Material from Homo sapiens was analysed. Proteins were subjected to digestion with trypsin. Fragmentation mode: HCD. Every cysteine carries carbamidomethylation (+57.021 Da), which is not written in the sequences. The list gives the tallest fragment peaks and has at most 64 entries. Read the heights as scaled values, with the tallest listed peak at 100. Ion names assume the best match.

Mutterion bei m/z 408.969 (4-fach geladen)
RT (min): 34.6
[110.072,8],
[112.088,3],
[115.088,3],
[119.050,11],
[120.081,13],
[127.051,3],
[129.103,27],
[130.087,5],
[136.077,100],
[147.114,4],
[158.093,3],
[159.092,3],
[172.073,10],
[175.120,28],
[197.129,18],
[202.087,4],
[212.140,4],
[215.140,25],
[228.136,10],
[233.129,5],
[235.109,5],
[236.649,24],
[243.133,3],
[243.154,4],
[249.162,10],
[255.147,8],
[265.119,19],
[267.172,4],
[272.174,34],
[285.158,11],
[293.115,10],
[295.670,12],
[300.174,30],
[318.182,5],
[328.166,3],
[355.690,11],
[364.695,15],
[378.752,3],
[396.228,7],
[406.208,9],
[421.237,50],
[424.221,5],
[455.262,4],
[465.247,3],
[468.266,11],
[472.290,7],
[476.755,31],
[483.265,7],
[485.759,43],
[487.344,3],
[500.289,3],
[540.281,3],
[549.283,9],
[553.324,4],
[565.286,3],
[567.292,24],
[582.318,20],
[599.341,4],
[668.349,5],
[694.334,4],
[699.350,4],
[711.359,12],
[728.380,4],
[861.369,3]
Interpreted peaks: 175.120 y_1, 272.174 y_2, 243.154 y_4²⁺, 599.341 y_5, 300.174 y_5²⁺, 728.380 y_6, 364.695 y_6²⁺, 421.237 y_7²⁺, 485.759 y_8²⁺, 567.292 y_9²⁺, 500.289 b_5, 158.093 y_1-NH3, 255.147 y_2-NH3, 468.266 y_4-NH3, 582.318 y_5-NH3, 711.359 y_6-NH3, 355.690 y_6-H2O²⁺, 476.755 y_8-H2O²⁺, 472.290 a_5, 172.073 internal-NG, 215.140 internal-EI-CO, 243.133 internal-EI, 265.119 internal-YE-CO, 285.158 internal-NGL, 293.115 internal-YE, 112.088 imm(R-NH3), 136.077 imm(Y)
Hits:
1. SKNGLYEIENGRPR, probability 0.99
Modifications: none
Elemental formula: C69H113N23O23
Calculated mass: 1631.8380 Da
Explained intensity: 67%
Source protein: ADP-ribose pyrophosphatase, mitochondrial (NUDT9, Q9BW91)
Protein positions: 135-148
Organism: Homo sapiens
Observed mass: 1631.847 Da